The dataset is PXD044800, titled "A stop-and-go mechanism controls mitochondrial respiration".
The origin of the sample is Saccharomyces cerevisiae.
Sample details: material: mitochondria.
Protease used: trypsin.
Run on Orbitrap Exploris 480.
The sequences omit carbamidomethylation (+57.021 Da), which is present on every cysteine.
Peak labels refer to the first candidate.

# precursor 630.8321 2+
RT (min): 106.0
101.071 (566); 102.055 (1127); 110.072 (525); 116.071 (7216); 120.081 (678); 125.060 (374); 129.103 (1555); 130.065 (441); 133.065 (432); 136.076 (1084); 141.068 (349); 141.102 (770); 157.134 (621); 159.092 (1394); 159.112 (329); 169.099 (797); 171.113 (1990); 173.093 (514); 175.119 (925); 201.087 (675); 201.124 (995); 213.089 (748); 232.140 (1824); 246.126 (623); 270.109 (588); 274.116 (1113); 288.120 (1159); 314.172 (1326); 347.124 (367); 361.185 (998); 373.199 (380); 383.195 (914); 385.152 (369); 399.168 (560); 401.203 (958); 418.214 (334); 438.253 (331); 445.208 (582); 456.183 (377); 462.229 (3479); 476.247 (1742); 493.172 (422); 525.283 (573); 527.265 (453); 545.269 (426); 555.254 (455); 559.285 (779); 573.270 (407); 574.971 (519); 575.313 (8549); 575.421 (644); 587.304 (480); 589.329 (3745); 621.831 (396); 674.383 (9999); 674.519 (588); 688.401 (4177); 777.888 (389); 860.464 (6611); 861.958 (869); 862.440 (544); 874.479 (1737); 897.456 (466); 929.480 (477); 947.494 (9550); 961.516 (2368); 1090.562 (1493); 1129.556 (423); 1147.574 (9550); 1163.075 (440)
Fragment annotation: {"E immonium": 102.055, "W immonium": 159.092, "b2": 171.113, "GE[Methyl]-CO internal": 173.093, "y1": 175.119, "GE[Methyl] internal": 201.087, "y2": 232.140, "SW-CO internal": 246.126, "GE[Methyl]S-H2O internal": 270.109, "SW internal": 274.116, "GE[Methyl]S internal": 288.120, "b3": 314.172, "y3": 361.185, "b4-H2O": 383.195, "b4": 401.203, "y4-NH3": 445.208, "y4": 462.229, "y5": 575.313, "prec-H2O++": 621.831, "y6": 674.383, "y7": 860.464, "y8-H2O": 929.480, "y8": 947.494, "y9": 1090.562, "y10-H2O": 1129.556, "y10": 1147.574}
Peptide matches: {"IGE[Methyl]SWVITEGR": "fairly confident"}
PTMs: methylation on E3 | Elemental formula: C56H89N15O18 | Theoretical neutral mass: 1259.6510 Da | Precursor error: -1.1 ppm | Matched intensity: 61% | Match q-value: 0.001 | Stretches of unproven order: none